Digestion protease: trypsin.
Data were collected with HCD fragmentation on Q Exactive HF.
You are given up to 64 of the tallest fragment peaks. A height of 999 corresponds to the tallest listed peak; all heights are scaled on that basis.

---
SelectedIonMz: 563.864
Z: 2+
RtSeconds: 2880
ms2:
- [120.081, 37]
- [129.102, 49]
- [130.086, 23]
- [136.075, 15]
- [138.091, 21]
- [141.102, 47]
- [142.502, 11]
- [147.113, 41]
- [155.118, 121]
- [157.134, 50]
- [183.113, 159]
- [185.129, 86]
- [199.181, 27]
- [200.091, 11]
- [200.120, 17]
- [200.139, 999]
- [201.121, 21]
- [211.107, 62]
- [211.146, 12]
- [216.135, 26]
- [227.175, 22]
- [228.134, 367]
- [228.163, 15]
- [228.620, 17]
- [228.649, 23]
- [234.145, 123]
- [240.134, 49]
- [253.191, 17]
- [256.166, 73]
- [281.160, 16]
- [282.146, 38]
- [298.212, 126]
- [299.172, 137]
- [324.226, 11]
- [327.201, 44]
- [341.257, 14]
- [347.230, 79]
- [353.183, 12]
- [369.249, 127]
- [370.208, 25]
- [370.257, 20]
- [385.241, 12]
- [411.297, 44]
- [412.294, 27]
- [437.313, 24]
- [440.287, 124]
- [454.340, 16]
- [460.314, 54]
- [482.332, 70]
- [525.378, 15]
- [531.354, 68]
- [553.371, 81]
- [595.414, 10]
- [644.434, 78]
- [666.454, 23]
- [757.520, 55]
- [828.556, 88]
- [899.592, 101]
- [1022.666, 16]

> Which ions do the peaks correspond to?
  147.113 y(1) +K
  234.145 y(2) +S
  347.230 y(3) +I
  460.314 y(4) +L
  531.354 y(5) +A
  644.434 y(6) +I
  757.520 y(7) +L
  828.556 y(8) +A
  899.592 y(9) +A
  228.134 b(2) +NL
  299.172 b(3) +A
  370.208 b(4) +A
  129.102 y(1)-H2O
  130.086 y(1)-NH3
  216.135 y(2)-H2O
  370.257 y(7)-H2O++
  211.107 b(2)-NH3
  281.160 b(3)-H2O
  282.146 b(3)-NH3
  353.183 b(4)-NH3
  200.139 a(2)
  157.134 int(LA-CO)
  185.129 int(LA)
  199.181 int(LI-CO)
  227.175 int(LI)
  256.166 int(LAA)
  298.212 int(ALI)
  369.249 int(LAAL)
  411.297 int(LIAL)

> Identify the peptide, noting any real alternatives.
NLAALIALISK
Conf.: 99%

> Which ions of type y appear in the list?
y1, y2, y3, y4, y5, y6, y7, y8 and y9.